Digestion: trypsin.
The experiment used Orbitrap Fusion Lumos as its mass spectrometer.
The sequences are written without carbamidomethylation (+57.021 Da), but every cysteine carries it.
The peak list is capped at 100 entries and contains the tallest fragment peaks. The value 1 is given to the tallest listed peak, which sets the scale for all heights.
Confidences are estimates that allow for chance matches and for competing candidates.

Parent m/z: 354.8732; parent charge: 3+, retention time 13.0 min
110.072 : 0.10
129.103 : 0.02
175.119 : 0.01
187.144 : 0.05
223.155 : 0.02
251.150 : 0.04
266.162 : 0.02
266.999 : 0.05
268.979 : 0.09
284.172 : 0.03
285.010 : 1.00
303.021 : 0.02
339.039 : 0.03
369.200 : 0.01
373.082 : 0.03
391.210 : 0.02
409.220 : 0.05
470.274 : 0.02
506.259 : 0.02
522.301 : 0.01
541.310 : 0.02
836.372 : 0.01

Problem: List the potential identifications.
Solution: HISALASVHK
Conf.: high

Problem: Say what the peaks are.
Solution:
- 110.072: immonium H
- 129.103: y1-H2O
- 223.155: a2
- 251.150: b2
- 266.162: y2-H2O
- 284.172: y2
- 391.210: b4-H2O
- 409.220: b4
- 470.274: y4
- 522.301: b5
- 541.310: y5

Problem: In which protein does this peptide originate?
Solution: Transcriptional regulator, AraC/XylS family (VC_A1074, Q9KKM9), residues 168 to 177.

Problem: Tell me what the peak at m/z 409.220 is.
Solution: The peak at m/z 409.220 is b4: the first 4 residues (HISA), charge 1+.

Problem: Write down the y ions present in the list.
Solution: y2, y4 and y5.

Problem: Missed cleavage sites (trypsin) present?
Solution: No missed sites.